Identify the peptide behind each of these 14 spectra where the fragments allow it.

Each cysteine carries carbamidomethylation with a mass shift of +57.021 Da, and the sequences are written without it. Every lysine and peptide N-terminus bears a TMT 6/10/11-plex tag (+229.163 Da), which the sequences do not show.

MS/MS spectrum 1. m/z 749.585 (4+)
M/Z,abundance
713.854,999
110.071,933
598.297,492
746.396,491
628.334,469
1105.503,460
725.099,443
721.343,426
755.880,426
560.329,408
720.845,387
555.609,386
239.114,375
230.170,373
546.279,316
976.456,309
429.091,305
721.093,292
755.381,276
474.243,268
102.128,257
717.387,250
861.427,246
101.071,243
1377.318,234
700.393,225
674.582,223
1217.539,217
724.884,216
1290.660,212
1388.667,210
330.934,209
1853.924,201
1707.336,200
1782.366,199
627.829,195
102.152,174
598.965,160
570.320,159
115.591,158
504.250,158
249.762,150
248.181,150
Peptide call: EDKNGHDGDTHQEDDGEKS[+79.9663]D - high, 99%
PTMs: phosphorylation on S19; Cleavages seen: 6 of 19; Precursor neutral mass: 2994.311 Da; Order not fixed by the main ion series: E1-D2, K3-H6, G8-D9, T10-H11, E13-D20
Labelled peaks:
mz,ion
101.071,Imm-Q
110.071,Imm-H
230.170,cleaved tag
239.114,TH internal
474.243,b2
555.609,b11^3
560.329,y3-H3PO4
570.320,b6^2
598.297,b12^3
627.829,b7^2
713.854,b9^2
725.099,precursor-H3PO4^4
746.396,y5-H3PO4
755.381,b10-H2O^2
755.880,b10-NH3^2
861.427,y6-H3PO4
976.456,y7-H3PO4
1105.503,y8-H3PO4

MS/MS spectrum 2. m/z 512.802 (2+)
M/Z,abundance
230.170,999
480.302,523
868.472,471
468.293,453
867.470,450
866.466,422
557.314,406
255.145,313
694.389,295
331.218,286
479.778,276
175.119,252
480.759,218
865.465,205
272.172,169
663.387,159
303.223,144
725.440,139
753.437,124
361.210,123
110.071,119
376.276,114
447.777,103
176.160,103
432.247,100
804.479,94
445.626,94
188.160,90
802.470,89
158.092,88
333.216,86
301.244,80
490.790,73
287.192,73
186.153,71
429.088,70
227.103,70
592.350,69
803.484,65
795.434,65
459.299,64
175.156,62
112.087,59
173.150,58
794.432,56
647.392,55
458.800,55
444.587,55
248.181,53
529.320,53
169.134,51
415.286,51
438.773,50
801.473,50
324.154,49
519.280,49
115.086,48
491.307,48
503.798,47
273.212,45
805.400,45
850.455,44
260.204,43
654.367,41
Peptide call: TPEPVPR - fairly high, 95%
PTMs: only the fixed ones; Cleavages seen: 5 of 6; Precursor neutral mass: 1023.589 Da; Order not fixed by the main ion series: P2-E3
Labelled peaks:
mz,ion
112.087,Imm-R-NH3
158.092,y1-NH3
175.119,y1
230.170,cleaved tag
255.145,y2-NH3
272.172,y2
303.223,a1
324.154,PEP internal
331.218,b1
468.293,y4
503.798,precursor-H2O^2
529.320,a3
557.314,b3
654.367,b4
694.389,y6
725.440,a5
753.437,b5

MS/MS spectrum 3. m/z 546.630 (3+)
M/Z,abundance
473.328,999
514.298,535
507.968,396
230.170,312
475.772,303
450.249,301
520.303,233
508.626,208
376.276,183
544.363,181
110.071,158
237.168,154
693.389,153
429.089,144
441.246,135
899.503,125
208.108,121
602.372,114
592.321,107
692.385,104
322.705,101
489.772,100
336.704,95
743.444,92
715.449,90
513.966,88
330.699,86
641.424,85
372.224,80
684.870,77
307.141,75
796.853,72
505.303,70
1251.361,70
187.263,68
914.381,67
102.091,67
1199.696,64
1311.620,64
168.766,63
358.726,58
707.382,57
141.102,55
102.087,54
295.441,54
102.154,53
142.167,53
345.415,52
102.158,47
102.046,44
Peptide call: RGASAASS[+79.9663]PAPK - medium, 80%; or RGASAAS[+79.9663]SPAPK - very low, 20%
Same sequence; the site is what is uncertain.
Protein's organism: Rattus norvegicus; Precursor neutral mass: 1636.868 Da
Labelled peaks (first sequence):
mz,ion
230.170,cleaved tag
237.168,y2^2
336.704,b5^2
372.224,b6^2
376.276,y1
450.249,b8-H3PO4^2
473.328,y2
513.966,precursor-H3PO4^3
544.363,y3
641.424,y4
743.444,b6
899.503,b8-H3PO4

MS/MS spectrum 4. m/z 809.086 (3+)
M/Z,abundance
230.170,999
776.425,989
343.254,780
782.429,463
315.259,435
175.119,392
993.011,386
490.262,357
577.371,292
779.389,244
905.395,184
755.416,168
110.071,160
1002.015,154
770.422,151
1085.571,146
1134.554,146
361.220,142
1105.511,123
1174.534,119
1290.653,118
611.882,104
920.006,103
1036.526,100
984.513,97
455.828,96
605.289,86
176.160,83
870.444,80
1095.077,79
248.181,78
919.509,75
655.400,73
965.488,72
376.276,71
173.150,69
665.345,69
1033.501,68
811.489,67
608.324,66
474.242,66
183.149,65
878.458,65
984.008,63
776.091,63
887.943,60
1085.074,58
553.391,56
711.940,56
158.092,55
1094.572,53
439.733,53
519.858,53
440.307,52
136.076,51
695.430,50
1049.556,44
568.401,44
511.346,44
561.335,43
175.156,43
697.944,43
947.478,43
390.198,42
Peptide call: LPIKQDS[+79.9663]SIGNEDESVR - high, 99%
PTMs: phosphorylation on S7; Cleavages seen: 12 of 16; Protein's organism: Rattus norvegicus; Precursor neutral mass: 2424.236 Da; Order not fixed by the main ion series: S8-I9, G10-E12, S15-V16
Labelled peaks:
mz,ion
158.092,y1-NH3
175.119,y1
230.170,cleaved tag
315.259,a1
343.254,b1
361.220,y3
440.307,b2
455.828,b4^2
490.262,y4
511.346,b5-NH3^2
519.858,b5^2
553.391,b3
568.401,PIK internal
577.371,b6^2
605.289,y5
611.882,b7-H3PO4^2
655.400,b8-H3PO4^2
711.940,b9-H3PO4^2
776.425,precursor-H3PO4^3
811.489,PIKQD internal
887.943,y14-H3PO4^2
905.395,y8
919.509,b13-H3PO4^2
920.006,b13-H3PO4^2 M+1
993.011,y16-H3PO4^2
1105.511,y10
1174.534,y11-H3PO4

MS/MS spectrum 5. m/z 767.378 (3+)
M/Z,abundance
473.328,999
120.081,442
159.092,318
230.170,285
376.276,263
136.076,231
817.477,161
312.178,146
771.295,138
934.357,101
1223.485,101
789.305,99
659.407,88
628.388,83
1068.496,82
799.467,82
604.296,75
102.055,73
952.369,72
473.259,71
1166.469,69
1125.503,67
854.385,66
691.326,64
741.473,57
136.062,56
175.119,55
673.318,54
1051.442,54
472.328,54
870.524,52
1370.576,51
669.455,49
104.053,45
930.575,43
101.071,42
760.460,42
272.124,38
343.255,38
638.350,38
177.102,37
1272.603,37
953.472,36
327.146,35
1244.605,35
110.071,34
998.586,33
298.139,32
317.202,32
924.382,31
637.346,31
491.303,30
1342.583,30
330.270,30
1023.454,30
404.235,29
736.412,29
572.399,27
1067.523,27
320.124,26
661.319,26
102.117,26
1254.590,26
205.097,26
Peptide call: SSS[+79.9663]MSYVDGFIGTWPK - fairly high, 95%
PTMs: phosphorylation on S3; Cleavages seen: 12 of 15; Protein's organism: Rattus norvegicus; Precursor neutral mass: 2299.112 Da; Order not fixed by the main ion series: S3-S5, F10-I11
Labelled peaks:
mz,ion
104.053,Imm-M
120.081,Imm-F
136.076,Imm-Y
159.092,Imm-W
177.102,GF-CO internal
205.097,GF internal
230.170,cleaved tag
272.124,VDG internal
317.202,b1
320.124,DGF internal
376.276,y1
404.235,b2
473.259,b3-H3PO4
473.328,y2
604.296,b4-H3PO4
659.407,y3
691.326,b5-H3PO4
760.460,y4
771.295,b5-H2O
789.305,b5
799.467,y5-H2O
817.477,y5
854.385,b6-H3PO4
934.357,b6-H2O
952.369,b6
953.472,b7-H3PO4
1051.442,b7
1068.496,b8-H3PO4
1125.503,b9-H3PO4
1166.469,b8
1223.485,b9

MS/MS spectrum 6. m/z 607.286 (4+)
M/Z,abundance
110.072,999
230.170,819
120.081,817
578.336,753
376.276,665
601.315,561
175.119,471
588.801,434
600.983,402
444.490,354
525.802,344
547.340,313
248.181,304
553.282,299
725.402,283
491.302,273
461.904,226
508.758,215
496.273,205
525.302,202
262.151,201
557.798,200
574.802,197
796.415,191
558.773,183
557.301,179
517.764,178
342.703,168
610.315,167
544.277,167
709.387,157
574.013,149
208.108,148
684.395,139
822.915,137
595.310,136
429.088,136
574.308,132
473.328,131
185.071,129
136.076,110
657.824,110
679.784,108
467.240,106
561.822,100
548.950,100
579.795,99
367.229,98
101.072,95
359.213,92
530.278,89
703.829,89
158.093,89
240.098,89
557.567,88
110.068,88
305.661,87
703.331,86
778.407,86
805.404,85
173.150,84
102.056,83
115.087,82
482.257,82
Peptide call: HDAGVSHTAACS[+79.9663]PTFSDK - fairly high, 90%; or HDAGVSHT[+79.9663]AACSPTFSDK - very low, 5%
Same sequence; the site is what is uncertain.
PTMs: phosphorylation on S12; Cleavages seen: 13 of 17; Precursor neutral mass: 2425.115 Da; Order not fixed by the main ion series: A3-G4, C11-T14
Labelled peaks (first sequence):
mz,ion
110.072,Imm-H
120.081,Imm-F
230.170,cleaved tag
305.661,b4^2
367.229,b1
376.276,y1
467.240,b7^2
482.257,b2
491.302,y2
508.758,b8-H2O^2
517.764,b8^2
525.302,a3
544.277,b9-H2O^2
553.282,b9^2
578.336,y3
579.795,b10-H2O^2
588.801,b10^2
610.315,b4
703.331,b12-H3PO4^2
703.829,b12-H3PO4^2 M+1
709.387,b5
725.402,y4
778.407,b6-H2O
796.415,b6

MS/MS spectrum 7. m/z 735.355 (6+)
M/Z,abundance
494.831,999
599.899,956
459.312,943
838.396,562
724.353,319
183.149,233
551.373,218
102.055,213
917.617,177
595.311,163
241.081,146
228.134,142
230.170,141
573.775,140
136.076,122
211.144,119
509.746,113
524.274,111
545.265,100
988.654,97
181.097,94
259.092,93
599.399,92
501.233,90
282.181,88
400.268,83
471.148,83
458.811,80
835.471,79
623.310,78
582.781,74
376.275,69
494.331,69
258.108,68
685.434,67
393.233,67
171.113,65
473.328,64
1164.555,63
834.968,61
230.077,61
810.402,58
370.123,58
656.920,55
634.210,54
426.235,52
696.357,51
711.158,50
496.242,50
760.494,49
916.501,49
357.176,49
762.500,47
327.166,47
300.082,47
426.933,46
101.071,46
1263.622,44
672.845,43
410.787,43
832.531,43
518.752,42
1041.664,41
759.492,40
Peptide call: YMAENPTAGVVQEEEEDNLEYDS[+79.9663]DGNPIAPSKK - fairly high, 95%
PTMs: phosphorylation on S23; Cleavages seen: 15 of 32; Protein's organism: Rattus norvegicus; Precursor neutral mass: 4406.086 Da; Order not fixed by the main ion series: P6-G9, V11-D24, S31-K32
Labelled peaks:
mz,ion
101.071,Imm-Q
102.055,Imm-E
136.076,Imm-Y
183.149,PI-CO internal
211.144,PI internal
228.134,VQ internal
230.077,DN internal
230.170,cleaved tag
241.081,EE-H2O internal
258.108,QE internal
259.092,EE internal
282.181,PIA internal
327.166,PTAG internal
357.176,VQE internal
376.275,y1
393.233,b1
400.268,y7^3
410.787,y3^2
426.235,PTAGV internal
459.312,y4^2
494.831,y5^2
524.274,b2
551.373,y6^2
595.311,b3
599.899,y7^2
656.920,y8^2
685.434,y9^2
696.357,a4
724.353,b4
810.402,a5
834.968,y12-H3PO4^2
835.471,y12-H3PO4^2 M+1
838.396,b5
916.501,y13-H3PO4^2
917.617,y4
988.654,y5
1164.555,b9
1263.622,b10

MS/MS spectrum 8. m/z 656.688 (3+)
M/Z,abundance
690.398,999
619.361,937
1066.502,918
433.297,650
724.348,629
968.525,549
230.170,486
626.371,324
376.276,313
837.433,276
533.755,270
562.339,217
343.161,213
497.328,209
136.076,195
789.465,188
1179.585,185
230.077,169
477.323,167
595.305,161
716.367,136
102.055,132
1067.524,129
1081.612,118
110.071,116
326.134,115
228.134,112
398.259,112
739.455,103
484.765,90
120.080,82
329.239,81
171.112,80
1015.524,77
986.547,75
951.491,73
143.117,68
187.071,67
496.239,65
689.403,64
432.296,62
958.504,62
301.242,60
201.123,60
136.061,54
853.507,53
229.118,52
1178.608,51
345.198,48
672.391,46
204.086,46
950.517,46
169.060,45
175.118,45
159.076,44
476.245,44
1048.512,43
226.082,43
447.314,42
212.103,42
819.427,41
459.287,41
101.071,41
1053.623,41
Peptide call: VS[+79.9663]VELNDLVAGEGK - high, 99%
PTMs: phosphorylation on S2; Cleavages seen: 12 of 13; Protein's organism: Rattus norvegicus; Precursor neutral mass: 1967.042 Da; Order not fixed by the main ion series: N6-D7
Labelled peaks:
mz,ion
102.055,Imm-E
143.117,VA-CO internal
159.076,GE-CO internal
169.060,GE-H2O internal
171.112,VA internal
187.071,GE internal
201.123,VE-CO internal
228.134,LN internal
229.118,VE internal
230.077,ND internal
230.170,cleaved tag
301.242,a1
329.239,b1
343.161,LND internal
376.276,y1
398.259,b2-H3PO4
433.297,y2
496.239,b2
497.328,b3-H3PO4
562.339,y3
595.305,b3
619.361,y4
626.371,b4-H3PO4
672.391,y5-H2O
690.398,y5
724.348,b4
739.455,b5-H3PO4
789.465,y6
819.427,b5-H2O
837.433,b5
968.525,b7-H3PO4
1066.502,b7
1081.612,b8-H3PO4
1179.585,b8

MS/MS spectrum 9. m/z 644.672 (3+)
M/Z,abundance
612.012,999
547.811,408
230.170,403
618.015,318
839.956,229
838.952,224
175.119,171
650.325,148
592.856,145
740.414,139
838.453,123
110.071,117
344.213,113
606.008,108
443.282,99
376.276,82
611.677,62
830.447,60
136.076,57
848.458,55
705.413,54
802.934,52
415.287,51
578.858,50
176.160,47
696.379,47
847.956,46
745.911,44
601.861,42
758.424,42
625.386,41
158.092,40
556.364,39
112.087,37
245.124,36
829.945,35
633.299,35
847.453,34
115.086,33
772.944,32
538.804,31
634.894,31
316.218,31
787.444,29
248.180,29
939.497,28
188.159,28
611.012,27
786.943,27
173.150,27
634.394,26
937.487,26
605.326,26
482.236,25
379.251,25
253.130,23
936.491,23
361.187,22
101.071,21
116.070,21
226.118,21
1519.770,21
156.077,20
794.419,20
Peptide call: NVLS[+79.9663]DSKPAGYSR - fairly high, 95%
PTMs: phosphorylation on S4; Cleavages seen: 8 of 12; Protein's organism: Rattus norvegicus; Precursor neutral mass: 1930.994 Da; Order not fixed by the main ion series: S6-K7, P8-A9, G10-S12
Labelled peaks:
mz,ion
112.087,Imm-R-NH3
136.076,Imm-Y
158.092,y1-NH3
175.119,y1
226.118,PAG internal
230.170,cleaved tag
245.124,y2-NH3
316.218,a1
344.213,b1
415.287,a2
443.282,b2
482.236,y4
538.804,y8-H2O^2
547.811,y8^2
556.364,b3
592.856,b7-H3PO4^2
605.326,y9^2
612.012,precursor-H3PO4^3
625.386,b4-H3PO4
633.299,y6-NH3
650.325,y6
696.379,y11-H3PO4^2
705.413,b10-H3PO4^2
740.414,b5-H3PO4
745.911,y12-H3PO4^2
786.943,b11-H3PO4^2
787.444,b11-H3PO4^2 M+1

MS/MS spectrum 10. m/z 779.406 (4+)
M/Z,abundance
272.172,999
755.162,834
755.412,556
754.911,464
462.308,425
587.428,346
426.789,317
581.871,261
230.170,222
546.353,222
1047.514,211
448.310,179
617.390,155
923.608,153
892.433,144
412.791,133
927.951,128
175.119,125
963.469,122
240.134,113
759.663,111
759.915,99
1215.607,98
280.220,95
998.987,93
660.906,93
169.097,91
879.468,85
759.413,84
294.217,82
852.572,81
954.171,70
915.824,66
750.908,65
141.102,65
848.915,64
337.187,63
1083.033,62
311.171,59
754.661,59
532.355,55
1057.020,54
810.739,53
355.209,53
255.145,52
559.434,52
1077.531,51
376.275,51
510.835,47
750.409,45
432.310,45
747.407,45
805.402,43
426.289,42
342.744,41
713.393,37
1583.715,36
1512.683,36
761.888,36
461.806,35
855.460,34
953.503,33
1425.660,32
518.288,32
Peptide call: KPPAAPAAASSSSSPSERPAEQVT[+79.9663]PR - high, 98%
PTMs: phosphorylation on T24; Cleavages seen: 12 of 25; Protein's organism: Rattus norvegicus; Precursor neutral mass: 3113.595 Da; Order not fixed by the main ion series: P3-A4, S11-R18, P19-T24
Labelled peaks:
mz,ion
141.102,PA-CO internal
169.097,PA internal
175.119,y1
230.170,cleaved tag
240.134,PAA internal
255.145,y2-NH3
272.172,y2
294.217,b1^2
311.171,AAPA internal
337.187,PPAA internal
342.744,b2^2
355.209,y3-H3PO4
426.789,b4^2
462.308,b5^2
510.835,b6^2
518.288,y9-H3PO4^2
546.353,b7^2
559.434,a1
581.871,b8^2
587.428,b1
617.390,b9^2
660.906,b10^2
713.393,b18^3
754.911,precursor-H3PO4^4
755.162,precursor-H3PO4^4 M+1
755.412,precursor-H3PO4^4 M+2
761.888,y14-H3PO4^2
805.402,y15-H3PO4^2
848.915,y16-H3PO4^2
852.572,b4
879.468,y8-H3PO4
892.433,y17-H3PO4^2
923.608,b5
927.951,y18-H3PO4^2
963.469,y19-H3PO4^2
998.987,y20-H3PO4^2
1047.514,y21-H3PO4^2
1083.033,y22-H3PO4^2
1215.607,y25-H3PO4^2

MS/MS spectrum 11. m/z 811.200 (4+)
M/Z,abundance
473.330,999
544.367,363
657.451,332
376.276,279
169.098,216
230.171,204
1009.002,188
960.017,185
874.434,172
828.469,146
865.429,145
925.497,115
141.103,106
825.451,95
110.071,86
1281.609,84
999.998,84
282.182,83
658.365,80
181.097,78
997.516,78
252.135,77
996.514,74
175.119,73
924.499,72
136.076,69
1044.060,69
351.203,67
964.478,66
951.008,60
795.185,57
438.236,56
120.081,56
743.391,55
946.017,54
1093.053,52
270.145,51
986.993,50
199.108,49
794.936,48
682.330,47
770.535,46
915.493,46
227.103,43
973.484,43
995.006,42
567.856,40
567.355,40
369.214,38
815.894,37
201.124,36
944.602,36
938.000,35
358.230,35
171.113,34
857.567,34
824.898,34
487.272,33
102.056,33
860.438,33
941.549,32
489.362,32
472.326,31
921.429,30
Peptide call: QEAGQIS[+79.9663]PSRPTSVPTAPALSSIIAPK - fairly high, 90%
PTMs: phosphorylation on S7; Cleavages seen: 16 of 26; Precursor neutral mass: 3240.771 Da; Order not fixed by the main ion series: A3-Q5, I6-R10, P11-S13, P15-T16, P18-A19
Labelled peaks:
mz,ion
102.056,Imm-E
141.103,AP-CO internal
169.098,AP internal
171.113,PT-CO internal
181.097,PT-H2O internal
199.108,PT internal
201.124,LS internal
230.171,cleaved tag
252.135,PTA-H2O internal
270.145,PTA internal
282.182,PAL internal
358.230,b1
369.214,VPTA internal
376.276,y1
438.236,PTAPA internal
473.330,y2
487.272,b2
544.367,y3
657.451,y4
682.330,b10^2
743.391,b5
770.535,y5
815.894,b13-H2O^2
824.898,b13^2
825.451,b14-H3PO4^2
857.567,y6
865.429,b14-H2O^2
874.434,b14^2
924.499,b16-H3PO4^2
925.497,b7-H3PO4
944.602,y7
960.017,b17-H3PO4^2
964.478,b16-H2O^2
973.484,b16^2
999.998,b17-H2O^2
1009.002,b17^2
1044.060,b19-H3PO4^2
1093.053,b19^2

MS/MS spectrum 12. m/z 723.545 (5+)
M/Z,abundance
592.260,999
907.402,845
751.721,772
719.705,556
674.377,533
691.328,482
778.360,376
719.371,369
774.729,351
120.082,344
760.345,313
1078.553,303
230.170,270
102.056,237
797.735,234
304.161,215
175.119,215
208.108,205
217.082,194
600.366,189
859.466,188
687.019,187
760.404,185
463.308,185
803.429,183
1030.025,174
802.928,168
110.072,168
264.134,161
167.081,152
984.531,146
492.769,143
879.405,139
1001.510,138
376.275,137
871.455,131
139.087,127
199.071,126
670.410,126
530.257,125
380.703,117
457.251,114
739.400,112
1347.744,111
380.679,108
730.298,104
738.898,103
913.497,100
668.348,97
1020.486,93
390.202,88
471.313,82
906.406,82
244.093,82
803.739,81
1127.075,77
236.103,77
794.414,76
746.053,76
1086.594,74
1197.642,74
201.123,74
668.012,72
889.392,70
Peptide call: CSDVSELSSS[+79.9663]PPGPYHQEPYISKPEER - low, 60%; or CSDVSELS[+79.9663]SSPPGPYHQEPYISKPEER - very low, 20%; or CSDVSELSS[+79.9663]SPPGPYHQEPYISKPEER - very low, 15%
Same sequence; the site is what is uncertain.
Protein's organism: Rattus norvegicus; Precursor neutral mass: 3612.689 Da
Labelled peaks (first sequence):
mz,ion
102.056,Imm-E
110.072,Imm-H
175.119,y1
199.071,SE-H2O internal
201.123,LS internal
217.082,SE internal
230.170,cleaved tag
304.161,y2
390.202,b1
530.257,y4
592.260,b3
668.012,y14^3
668.348,y14^3 M+1
674.377,y9^2
687.019,y15^3
691.328,b4
719.371,y16^3
719.705,y16^3 M+1
738.898,y10^2
739.400,y10^2 M+1
751.721,y17^3
760.345,b5-H2O
778.360,b5
794.414,y11-NH3^2
802.928,y11^2
803.429,y11^2 M+1
871.455,y12^2
879.405,a6
889.392,b6-H2O
907.402,b6
1001.510,y14^2
1020.486,b7
1030.025,y15^2
1078.553,y16^2
1127.075,y17^2
1347.744,y9

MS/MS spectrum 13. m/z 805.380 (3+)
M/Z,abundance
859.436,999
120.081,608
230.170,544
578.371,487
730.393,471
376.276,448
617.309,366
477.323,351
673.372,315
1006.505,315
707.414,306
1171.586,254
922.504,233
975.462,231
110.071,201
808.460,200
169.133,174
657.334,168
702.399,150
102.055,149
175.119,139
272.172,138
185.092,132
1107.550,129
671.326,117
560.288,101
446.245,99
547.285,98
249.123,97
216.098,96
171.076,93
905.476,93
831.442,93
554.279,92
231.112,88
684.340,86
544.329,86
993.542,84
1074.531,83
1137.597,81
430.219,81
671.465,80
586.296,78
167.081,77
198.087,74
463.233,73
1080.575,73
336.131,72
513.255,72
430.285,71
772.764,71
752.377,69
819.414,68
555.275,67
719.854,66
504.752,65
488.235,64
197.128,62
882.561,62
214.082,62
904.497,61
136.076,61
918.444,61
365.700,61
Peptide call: SLGGES[+79.9663]SGGTTPVGSFHTEAAR - low, 55%; or SLGGESS[+79.9663]GGTTPVGSFHTEAAR - very low, 30%; or SLGGESSGGTT[+79.9663]PVGSFHTEAAR - very low, 10%
Same sequence; the site is what is uncertain.
Protein's organism: Rattus norvegicus; Precursor neutral mass: 2413.118 Da
Labelled peaks (first sequence):
mz,ion
102.055,Imm-E
110.071,Imm-H
120.081,Imm-F
175.119,y1
198.087,GGT-H2O internal
216.098,GGT internal
230.170,cleaved tag
430.285,b2
488.235,y9^2
544.329,b4
547.285,y5
586.296,y11^2
673.372,b5
684.340,y6
918.444,y8
975.462,y9
1074.531,y10
1171.586,y11

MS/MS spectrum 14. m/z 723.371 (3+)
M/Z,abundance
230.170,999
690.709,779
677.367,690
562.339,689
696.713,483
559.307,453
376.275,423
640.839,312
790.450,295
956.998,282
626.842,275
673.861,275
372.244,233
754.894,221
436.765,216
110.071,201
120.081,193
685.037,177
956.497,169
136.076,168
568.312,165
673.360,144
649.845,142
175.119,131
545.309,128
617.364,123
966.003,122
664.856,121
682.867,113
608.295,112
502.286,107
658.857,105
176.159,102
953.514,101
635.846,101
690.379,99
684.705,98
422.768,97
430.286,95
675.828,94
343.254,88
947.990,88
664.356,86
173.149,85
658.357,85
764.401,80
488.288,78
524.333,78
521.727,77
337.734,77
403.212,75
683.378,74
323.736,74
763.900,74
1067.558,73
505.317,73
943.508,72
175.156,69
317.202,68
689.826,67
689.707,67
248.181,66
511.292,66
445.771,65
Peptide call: SKS[+79.9663]EMNYIDGEK - high, 98%
PTMs: phosphorylation on S3; Cleavages seen: 9 of 11; Precursor neutral mass: 2167.091 Da; Order not fixed by the main ion series: S3-M5
Labelled peaks:
mz,ion
136.076,Imm-Y
230.170,cleaved tag
317.202,b1
337.734,b2^2
372.244,b3-H3PO4^2
376.275,y1
436.765,b4-H3PO4^2
488.288,y2-NH3
502.286,b5-H3PO4^2
505.317,y2
545.309,y3-NH3
559.307,b6-H3PO4^2
562.339,y3
608.295,b6^2
640.839,b7-H3PO4^2
677.367,y4
689.826,b7^2
690.709,precursor-H3PO4^3
754.894,b9-H3PO4^2
790.450,y5
953.514,y6
1067.558,y7

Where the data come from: Sample origin: Rattus norvegicus. Protein cleavage by trypsin. Mass spectrometer used: LTQ Orbitrap Elite.